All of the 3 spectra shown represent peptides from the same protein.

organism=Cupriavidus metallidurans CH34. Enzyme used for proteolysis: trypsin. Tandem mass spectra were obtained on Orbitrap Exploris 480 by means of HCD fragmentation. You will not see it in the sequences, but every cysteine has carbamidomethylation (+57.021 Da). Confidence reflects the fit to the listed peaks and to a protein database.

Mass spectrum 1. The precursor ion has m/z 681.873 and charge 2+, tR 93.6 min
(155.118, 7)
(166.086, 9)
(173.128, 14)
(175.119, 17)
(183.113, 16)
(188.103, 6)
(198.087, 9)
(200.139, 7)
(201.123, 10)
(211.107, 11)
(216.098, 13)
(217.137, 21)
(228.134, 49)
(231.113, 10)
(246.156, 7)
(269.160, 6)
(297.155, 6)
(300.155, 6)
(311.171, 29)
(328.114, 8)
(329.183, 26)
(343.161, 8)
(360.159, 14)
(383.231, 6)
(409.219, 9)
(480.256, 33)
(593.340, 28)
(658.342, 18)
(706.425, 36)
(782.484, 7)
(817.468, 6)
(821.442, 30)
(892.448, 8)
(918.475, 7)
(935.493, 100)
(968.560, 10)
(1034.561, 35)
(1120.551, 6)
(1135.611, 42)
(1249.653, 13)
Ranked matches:
  INTVNDLIAYAR | 99%
Ions assigned:
(155.118, 7) <unassigned>
(166.086, 9) <unassigned>
(173.128, 14) <int(TV-CO)>
(175.119, 17) <y1>
(183.113, 16) <int(TV-H2O)>
(188.103, 6) <int(NT-CO)>
(198.087, 9) <int(NT-H2O)>
(200.139, 7) <a2>
(201.123, 10) <int(TV)>
(211.107, 11) <b2-NH3>
(216.098, 13) <int(NT)>
(217.137, 21) <unassigned>
(228.134, 49) <b2>
(231.113, 10) <unassigned>
(246.156, 7) <y2>
(269.160, 6) <unassigned>
(297.155, 6) <unassigned>
(300.155, 6) <unassigned>
(311.171, 29) <b3-H2O>
(328.114, 8) <unassigned>
(329.183, 26) <b3>
(343.161, 8) <int(NDL)>
(360.159, 14) <unassigned>
(383.231, 6) <unassigned>
(409.219, 9) <y3>
(480.256, 33) <y4>
(593.340, 28) <y5>
(658.342, 18) <unassigned>
(706.425, 36) <y6>
(782.484, 7) <unassigned>
(817.468, 6) <unassigned>
(821.442, 30) <unassigned>
(892.448, 8) <unassigned>
(918.475, 7) <y8-NH3>
(935.493, 100) <y8>
(968.560, 10) <unassigned>
(1034.561, 35) <y9>
(1120.551, 6) <unassigned>
(1135.611, 42) <y10>
(1249.653, 13) <y11>

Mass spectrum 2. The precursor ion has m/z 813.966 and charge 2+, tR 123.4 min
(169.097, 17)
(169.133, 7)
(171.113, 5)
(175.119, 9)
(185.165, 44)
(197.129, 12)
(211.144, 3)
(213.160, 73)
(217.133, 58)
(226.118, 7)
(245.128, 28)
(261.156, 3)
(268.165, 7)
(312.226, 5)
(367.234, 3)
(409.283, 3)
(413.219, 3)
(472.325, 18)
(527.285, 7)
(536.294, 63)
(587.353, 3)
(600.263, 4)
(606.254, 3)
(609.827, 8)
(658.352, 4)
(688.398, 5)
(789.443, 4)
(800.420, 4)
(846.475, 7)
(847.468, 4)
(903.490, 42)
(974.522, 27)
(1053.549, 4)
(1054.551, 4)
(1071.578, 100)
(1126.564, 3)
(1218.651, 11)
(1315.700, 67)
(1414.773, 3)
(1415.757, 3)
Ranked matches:
  LVVPFPAGGTTDILAR | 99%
Ions assigned:
(169.097, 17) <int(PA)>
(169.133, 7) <int(VP-CO)>
(171.113, 5) <unassigned>
(175.119, 9) <y1>
(185.165, 44) <a2>
(197.129, 12) <int(VP)>
(211.144, 3) <unassigned>
(213.160, 73) <b2>
(217.133, 58) <int(PF-CO)>
(226.118, 7) <int(PAG)>
(245.128, 28) <int(PF)>
(261.156, 3) <unassigned>
(268.165, 7) <unassigned>
(312.226, 5) <b3>
(367.234, 3) <unassigned>
(409.283, 3) <b4>
(413.219, 3) <int(PFPA)>
(472.325, 18) <y4>
(527.285, 7) <y11-H2O(2+)>
(536.294, 63) <y11(2+)>
(587.353, 3) <y5>
(600.263, 4) <unassigned>
(606.254, 3) <unassigned>
(609.827, 8) <y12(2+)>
(658.352, 4) <y13(2+)>
(688.398, 5) <y6>
(789.443, 4) <y7>
(800.420, 4) <unassigned>
(846.475, 7) <y8>
(847.468, 4) <unassigned>
(903.490, 42) <y9>
(974.522, 27) <y10>
(1053.549, 4) <y11-H2O>
(1054.551, 4) <y11-NH3>
(1071.578, 100) <y11>
(1126.564, 3) <unassigned>
(1218.651, 11) <y12>
(1315.700, 67) <y13>
(1414.773, 3) <y14>
(1415.757, 3) <unassigned>

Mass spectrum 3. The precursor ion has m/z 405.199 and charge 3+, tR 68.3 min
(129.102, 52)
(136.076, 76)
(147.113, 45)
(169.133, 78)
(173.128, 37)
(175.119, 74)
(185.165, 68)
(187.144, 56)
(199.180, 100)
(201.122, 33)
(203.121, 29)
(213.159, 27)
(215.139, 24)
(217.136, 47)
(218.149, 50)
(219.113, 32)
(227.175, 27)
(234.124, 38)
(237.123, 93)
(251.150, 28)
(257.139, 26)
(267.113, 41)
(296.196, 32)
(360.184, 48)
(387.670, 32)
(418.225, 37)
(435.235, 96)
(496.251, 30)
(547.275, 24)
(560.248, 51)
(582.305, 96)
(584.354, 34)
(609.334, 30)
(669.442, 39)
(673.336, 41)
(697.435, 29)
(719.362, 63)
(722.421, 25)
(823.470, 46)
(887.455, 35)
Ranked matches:
  TYMVHFPYR | 99%
Ions assigned:
(129.102, 52) <unassigned>
(136.076, 76) <imm(Y)>
(147.113, 45) <unassigned>
(169.133, 78) <unassigned>
(173.128, 37) <unassigned>
(175.119, 74) <y1>
(185.165, 68) <unassigned>
(187.144, 56) <unassigned>
(199.180, 100) <unassigned>
(201.122, 33) <unassigned>
(203.121, 29) <unassigned>
(213.159, 27) <unassigned>
(215.139, 24) <unassigned>
(217.136, 47) <unassigned>
(218.149, 50) <unassigned>
(219.113, 32) <unassigned>
(227.175, 27) <unassigned>
(234.124, 38) <unassigned>
(237.123, 93) <a2>
(251.150, 28) <unassigned>
(257.139, 26) <unassigned>
(267.113, 41) <unassigned>
(296.196, 32) <unassigned>
(360.184, 48) <y5(2+)>
(387.670, 32) <unassigned>
(418.225, 37) <unassigned>
(435.235, 96) <y3>
(496.251, 30) <unassigned>
(547.275, 24) <unassigned>
(560.248, 51) <unassigned>
(582.305, 96) <y4>
(584.354, 34) <unassigned>
(609.334, 30) <unassigned>
(669.442, 39) <unassigned>
(673.336, 41) <unassigned>
(697.435, 29) <unassigned>
(719.362, 63) <y5>
(722.421, 25) <unassigned>
(823.470, 46) <unassigned>
(887.455, 35) <unassigned>

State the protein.
Extra-cytoplasmic Solute Receptor protein (bug, Q1LIK9).

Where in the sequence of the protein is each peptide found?
LVVPFPAGGTTDILAR (38-53), INTVNDLIAYAR (145-156), TYMVHFPYR (186-194).

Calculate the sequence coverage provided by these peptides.
The protein has 333 residues and they cover 37 of them (11%).